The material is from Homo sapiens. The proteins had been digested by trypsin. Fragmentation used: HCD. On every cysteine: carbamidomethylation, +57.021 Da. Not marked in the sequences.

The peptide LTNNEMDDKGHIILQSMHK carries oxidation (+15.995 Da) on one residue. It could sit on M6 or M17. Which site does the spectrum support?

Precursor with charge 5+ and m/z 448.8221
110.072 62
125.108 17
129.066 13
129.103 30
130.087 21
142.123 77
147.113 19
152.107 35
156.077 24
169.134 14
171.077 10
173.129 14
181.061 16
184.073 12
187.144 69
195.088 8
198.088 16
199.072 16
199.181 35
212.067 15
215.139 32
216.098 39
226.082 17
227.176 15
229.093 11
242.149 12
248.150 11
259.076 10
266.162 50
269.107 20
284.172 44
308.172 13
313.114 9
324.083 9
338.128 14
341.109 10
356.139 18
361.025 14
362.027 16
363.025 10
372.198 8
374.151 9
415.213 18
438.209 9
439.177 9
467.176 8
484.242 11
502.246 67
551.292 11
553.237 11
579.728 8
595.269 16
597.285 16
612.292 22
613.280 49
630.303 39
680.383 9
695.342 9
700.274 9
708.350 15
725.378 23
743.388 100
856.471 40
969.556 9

Modification at M6 explains y4 at 502.246, y6 at 743.388 and y7 at 856.471; modification at M17 does not. The position is M6, as in LTNNEM(+15.99)DDKGHIILQSMHK.

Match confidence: 99%
Ion assignments:
y6 743.388
a2 187.144
y4 502.246
imm(H) 110.072
y2-H2O 266.162
y5-NH3 613.280
y2 284.172
y7 856.471
int TN 216.098
y5 630.303
int II-CO 199.181
b2 215.139
y1-H2O 129.103
y6-H2O 725.378
y5-H2O 612.292
y1-NH3 130.087
int MH 269.107
y1 147.113
y3 415.213
int SMH 356.139
int TN-H2O 198.088
int II 227.176
int SMH-H2O 338.128
int GHI 308.172
int LQ 242.149
int NN 229.093
int DKGH 438.209
y8 969.556
int GH 195.088
y6(2+) 372.198